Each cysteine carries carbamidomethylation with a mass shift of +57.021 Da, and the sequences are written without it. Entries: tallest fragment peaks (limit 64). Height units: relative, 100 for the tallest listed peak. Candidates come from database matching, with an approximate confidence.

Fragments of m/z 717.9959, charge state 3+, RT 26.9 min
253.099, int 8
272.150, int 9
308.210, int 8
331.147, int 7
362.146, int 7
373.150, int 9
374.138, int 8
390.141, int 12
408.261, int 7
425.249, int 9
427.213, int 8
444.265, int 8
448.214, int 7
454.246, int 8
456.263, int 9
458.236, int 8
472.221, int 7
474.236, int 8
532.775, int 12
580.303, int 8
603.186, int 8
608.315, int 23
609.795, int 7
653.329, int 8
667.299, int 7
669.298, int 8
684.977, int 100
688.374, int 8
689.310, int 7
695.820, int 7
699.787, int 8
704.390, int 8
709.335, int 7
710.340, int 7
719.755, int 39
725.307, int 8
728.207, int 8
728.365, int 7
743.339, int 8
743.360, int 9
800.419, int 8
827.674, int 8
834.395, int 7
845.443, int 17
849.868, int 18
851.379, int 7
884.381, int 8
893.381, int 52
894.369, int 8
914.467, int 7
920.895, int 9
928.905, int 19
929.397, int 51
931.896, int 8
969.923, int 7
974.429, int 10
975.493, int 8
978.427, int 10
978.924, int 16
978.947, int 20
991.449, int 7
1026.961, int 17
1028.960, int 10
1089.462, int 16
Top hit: VPVASCAQHLDCASCLAHR
Chance of being right: 0.99
Modified residues: only the fixed ones
Theoretical neutral mass: 2150.9772 Da
Explained intensity: 37%
Cleavages seen: 9 of 18
From protein: Plexin-B1 (PLXNB1, O43157)
Neutral mass: 2150.966 Da
Peak labels: y(6) = 743.36, y(8) = 974.43, y(9) = 1089.46, y(14)²⁺ = 849.87, y(15)²⁺ = 893.38, y(16)²⁺ = 928.91, y(17)²⁺ = 978.43, y(18)²⁺ = 1026.96, y(18)³⁺ = 684.98, b(17)²⁺ = 920.90, y(15)-H2O²⁺ = 884.38, y(17)-NH3²⁺ = 969.92, internal ASCA = 390.14, y(17)²⁺ iso1 = 978.92

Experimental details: The origin of the sample is Homo sapiens. Experimental condition: material: esophagogastric junction tissue. Protease: trypsin. Data acquired on autoflex.